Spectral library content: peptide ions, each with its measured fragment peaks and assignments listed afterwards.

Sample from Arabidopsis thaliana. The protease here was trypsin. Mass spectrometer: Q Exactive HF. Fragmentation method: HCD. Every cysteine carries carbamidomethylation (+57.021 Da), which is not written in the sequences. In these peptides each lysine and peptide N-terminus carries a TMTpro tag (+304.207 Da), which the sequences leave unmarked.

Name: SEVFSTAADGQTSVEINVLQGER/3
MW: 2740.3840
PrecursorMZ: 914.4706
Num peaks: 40
120.081 92 imm F
136.076 37
158.092 20 y1-NH3+
175.119 73 y1+
219.383 100
230.171 23
288.203 17
301.774 39
361.183 30 y3+
384.215 25
388.289 17
401.288 20
451.318 68
460.246 23
489.242 17 y4+
504.770 32
521.288 31 b2+
550.389 19
564.403 25
602.326 33 y5+
620.357 98 b3+
627.383 45
652.399 17
655.182 74
657.186 20
704.848 17
767.430 38 b4+
812.224 22
815.445 54 y7+
854.462 27 b5+
902.522 38
928.529 26 y8+
1015.607 43
1057.579 41 y9+
1097.585 29 b8+
1144.657 25
1156.645 25 y10+
1243.677 24 y11+
1344.738 39 y12+
1529.812 20 y14+
Chance of being right: 0.99

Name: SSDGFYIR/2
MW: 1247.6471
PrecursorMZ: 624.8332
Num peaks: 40
112.087 7 imm R-NH3
116.071 6
120.081 15 imm F
136.076 42 imm Y
156.113 5
158.092 11 y1-NH3+
165.015 6
175.119 71 y1+
229.130 6
230.171 13
249.160 9 internal YI-CO
271.177 12 y2-NH3+
277.155 4 internal YI
288.203 9 y2+
305.215 8 cleaved tag
368.161 9 internal GFY
392.246 4 b1+
434.239 8 y3-NH3+
451.265 4 y3+
475.320 6
594.306 12 b3+
651.327 16 b4+
655.357 100 y5+
768.428 4
770.398 14 a5+
798.396 27 b5+
933.461 5 a6+
961.458 10 b6+
1019.488 5
1073.497 6
1074.527 9
1075.509 12
1076.513 14
1088.513 13
1089.538 17
1090.539 23
1091.543 38
1092.548 48
1093.532 57
1094.557 46
Chance of being right: 0.99